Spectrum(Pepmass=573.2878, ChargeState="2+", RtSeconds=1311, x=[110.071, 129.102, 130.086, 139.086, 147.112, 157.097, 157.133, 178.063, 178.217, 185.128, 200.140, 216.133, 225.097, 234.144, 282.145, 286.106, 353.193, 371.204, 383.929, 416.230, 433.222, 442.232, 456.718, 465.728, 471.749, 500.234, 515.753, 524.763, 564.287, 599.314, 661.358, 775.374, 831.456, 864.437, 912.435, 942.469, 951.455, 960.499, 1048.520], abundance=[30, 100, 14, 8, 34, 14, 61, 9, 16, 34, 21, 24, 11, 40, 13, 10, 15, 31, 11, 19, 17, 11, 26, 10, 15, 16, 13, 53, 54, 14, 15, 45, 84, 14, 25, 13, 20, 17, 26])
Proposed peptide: PPSHQLDHSK
Match confidence: firm
Competing matches: none in contention
Modified residues: none | Calculated monoisotopic mass: 1144.5625 Da | Error: -1.3 ppm | Share of listed intensity explained: 62% | Backbone bonds with an ion: 7 of 9 | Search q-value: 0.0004 | Protein: Rho GTPase-activating protein 1 (ARHGAP1, Q07960) | Neutral mass: 1144.561 Da | Cleavage: one end was not made by the enzyme
Assigned peaks: 110.071 is immonium H, 129.102 is y1-H2O, 130.086 is y1-NH3, 147.112 is y1, 216.133 is y2-H2O, 225.097 is int. SH, 234.144 is y2, 282.145 is b3, 353.193 is y3-H2O, 371.204 is y3, 456.718 is b8++, 500.234 is b9++, 515.753 is y9-H2O++, 524.763 is y9++, 564.287 is parent-H2O++, 599.314 is y5, 775.374 is b7, 864.437 is y7, 912.435 is b8, 951.455 is y8, 1048.520 is y9

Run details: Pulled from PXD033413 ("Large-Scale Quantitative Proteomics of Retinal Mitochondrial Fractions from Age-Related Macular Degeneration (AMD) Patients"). Sampled organism(s): Homo sapiens. Experimental condition: material: retinal pigment epithelium, organelle-enriched fraction; clinical group: early AMD (Minnesota Grading System stage 2). Digestion was done with trypsin. Analysis was carried out on Orbitrap Fusion Lumos.